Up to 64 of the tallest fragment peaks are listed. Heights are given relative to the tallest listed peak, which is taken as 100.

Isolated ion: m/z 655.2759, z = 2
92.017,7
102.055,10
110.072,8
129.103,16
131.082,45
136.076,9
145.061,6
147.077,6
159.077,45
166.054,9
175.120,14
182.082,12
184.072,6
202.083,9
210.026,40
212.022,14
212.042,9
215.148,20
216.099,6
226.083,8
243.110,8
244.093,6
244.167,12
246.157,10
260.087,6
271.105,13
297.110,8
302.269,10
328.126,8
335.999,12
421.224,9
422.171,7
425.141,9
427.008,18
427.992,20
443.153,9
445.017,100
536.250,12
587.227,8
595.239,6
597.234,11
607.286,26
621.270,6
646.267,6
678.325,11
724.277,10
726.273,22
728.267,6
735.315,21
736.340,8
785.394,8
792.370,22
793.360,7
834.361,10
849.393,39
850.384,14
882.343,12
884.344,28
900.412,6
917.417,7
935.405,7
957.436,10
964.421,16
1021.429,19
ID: GGSSGDGGGAADRVM(ox) 0.99
Elemental formula: C48H80N18O23S; Share of listed intensity explained: 28%; Cleavages seen: 10 of 14; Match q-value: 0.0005; Protein match: Uncharacterized protein (Esi_0010_0010, D8LBW0); Residues: 607-621; Measured neutral mass: 1308.537 Da; Order not fixed by the main ion series: G1-S3, R13-V14
Fragment annotation:
92.017,7 <unassigned>
102.055,10 <y1-CH4SO>
110.072,8 <unassigned>
129.103,16 <unassigned>
131.082,45 <unassigned>
136.076,9 <unassigned>
145.061,6 <unassigned>
147.077,6 <unassigned>
159.077,45 <unassigned>
166.054,9 <y1>
175.120,14 <unassigned>
182.082,12 <unassigned>
184.072,6 <b3-H2O>
202.083,9 <b3>
210.026,40 <unassigned>
212.022,14 <unassigned>
212.042,9 <unassigned>
215.148,20 <unassigned>
216.099,6 <unassigned>
226.083,8 <unassigned>
243.110,8 <int GGGA>
244.093,6 <unassigned>
244.167,12 <unassigned>
246.157,10 <unassigned>
260.087,6 <int SGD>
271.105,13 <b4-H2O>
297.110,8 <unassigned>
302.269,10 <unassigned>
328.126,8 <b5-H2O>
335.999,12 <unassigned>
421.224,9 <y3>
422.171,7 <unassigned>
425.141,9 <unassigned>
427.008,18 <unassigned>
427.992,20 <unassigned>
443.153,9 <b6-H2O>
445.017,100 <unassigned>
536.250,12 <y4>
587.227,8 <unassigned>
595.239,6 <unassigned>
597.234,11 <unassigned>
607.286,26 <y5>
621.270,6 <unassigned>
646.267,6 <prec-H2O 2+>
678.325,11 <y6>
724.277,10 <unassigned>
726.273,22 <unassigned>
728.267,6 <unassigned>
735.315,21 <unassigned>
736.340,8 <unassigned>
785.394,8 <y9-CH4SO>
792.370,22 <y8>
793.360,7 <unassigned>
834.361,10 <unassigned>
849.393,39 <y9>
850.384,14 <unassigned>
882.343,12 <unassigned>
884.344,28 <unassigned>
900.412,6 <unassigned>
917.417,7 <unassigned>
935.405,7 <unassigned>
957.436,10 <y11-CH4SO>
964.421,16 <y10>
1021.429,19 <y11>

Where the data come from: The sample is from Ectocarpus siliculosus. Sample conditions: strain: Ec32; material: histones from isolated nuclei; extract: acid-extracted histones, SDS-PAGE gel band, protease digest. Digestion was done with trypsin. Instrument = Q Exactive HF-X; fragmentation = HCD.